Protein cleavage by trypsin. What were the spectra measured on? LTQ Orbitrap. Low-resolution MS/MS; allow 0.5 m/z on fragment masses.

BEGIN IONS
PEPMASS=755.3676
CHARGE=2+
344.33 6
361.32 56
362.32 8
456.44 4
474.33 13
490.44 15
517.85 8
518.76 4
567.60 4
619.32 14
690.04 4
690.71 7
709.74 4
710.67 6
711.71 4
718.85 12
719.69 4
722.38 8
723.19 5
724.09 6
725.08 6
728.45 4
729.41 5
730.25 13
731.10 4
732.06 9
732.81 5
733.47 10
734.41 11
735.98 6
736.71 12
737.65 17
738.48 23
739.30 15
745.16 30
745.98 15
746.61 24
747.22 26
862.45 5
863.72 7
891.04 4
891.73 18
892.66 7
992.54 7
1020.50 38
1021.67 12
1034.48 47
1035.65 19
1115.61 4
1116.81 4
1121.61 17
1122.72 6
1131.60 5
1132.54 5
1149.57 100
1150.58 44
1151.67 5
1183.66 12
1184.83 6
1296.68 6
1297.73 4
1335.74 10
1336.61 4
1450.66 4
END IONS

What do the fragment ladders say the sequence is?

Given a precursor m/z of 755.3676 and a charge of 2+, the neutral mass equals 1508.721 Da.

y series | from C-terminus | start H2O + H+ (19.018):
y2 361.32: +342.30 = a gap (could be R + W, in either order)
y4 619.32: +258.00 = a mass that would fit E + E
y6 862.45: +243.13 = a gap (could be D + K/Q, or E + N, or G + W, or R + S, in either order)
y8 1020.50: +158.05 = a gap (could be A + S, or G + T, in either order)
y9 1183.66: +163.16 = Y
y10 1296.68: +113.02 = L/I
From the final y ion to the full peptide (MH+): 213.05 = R with the terminal +57.02

b series, read from the N-terminus, beginning at a proton (1.007):
b? 891.73: +890.72 = a gap, left open
b? 1149.57: +257.84 = a mass that would fit E + E
b? 1335.74: +186.17 = W
From the final b ion to the whole peptide (MH+ minus water): 155.98 = R

From these steps alone: (cam)-RLY[158.05][243.13][257.84]WR. Mass does not tell L from I, so L stands for either.

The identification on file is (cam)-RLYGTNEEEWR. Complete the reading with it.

- GT: calculated 158.069, observed 158.05
- NE: calculated 243.086, observed 243.13
- EE: calculated 258.085, observed 257.84
The whole peptide comes to 1508.701 Da, against 1508.721 measured.

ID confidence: fairly high, 85%
What each peak is: 344.33 y2-NH3; 361.32 y2; 362.32 y2 13C; 490.44 b3 or y3; 619.32 y4; 734.41 a6; 746.61 p-H2O++; 862.45 y6; 891.73 b7; 892.66 b7 13C; 992.54 a8; 1020.50 y8; 1021.67 y8 13C; 1121.61 a9; 1131.60 b9-H2O; 1132.54 b9-NH3; 1149.57 b9; 1150.58 b9 13C; 1183.66 y9; 1184.83 y9 13C; 1296.68 y10; 1297.73 y10 13C; 1335.74 b10; 1336.61 b10 13C